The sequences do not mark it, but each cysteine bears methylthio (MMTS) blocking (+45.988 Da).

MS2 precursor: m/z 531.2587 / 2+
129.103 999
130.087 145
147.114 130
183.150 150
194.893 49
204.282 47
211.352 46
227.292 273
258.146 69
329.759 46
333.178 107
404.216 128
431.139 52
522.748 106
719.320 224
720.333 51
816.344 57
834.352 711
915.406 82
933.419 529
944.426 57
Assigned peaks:
  147.114 y1 +K
  333.178 y3 +GE
  404.216 y4 +A
  719.320 y7 +GEE
  834.352 y8 +D
  933.419 y9 +V
  915.406 b9
  129.103 y1-18
  130.087 y1-17
  258.146 y2-18
  816.344 y8-18
  522.748 p-17(2+)
Candidate sequences: {"KVDGEEAGEK": 0.99}
Modifications: none
Formula: C43H72N12O19
Calculated monoisotopic mass: 1060.5037 Da
Mass error: -0.8 ppm
Share of listed intensity explained: 81%
Backbone bonds with an ion: 6 of 9
Observed mass: 1060.503 Da

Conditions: The sample material stems from Arabidopsis thaliana. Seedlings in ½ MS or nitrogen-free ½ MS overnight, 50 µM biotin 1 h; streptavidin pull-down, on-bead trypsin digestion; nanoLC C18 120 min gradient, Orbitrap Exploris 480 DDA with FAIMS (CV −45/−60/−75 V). Cleaved with trypsin. How were the spectra acquired? On Orbitrap Exploris 480, using HCD.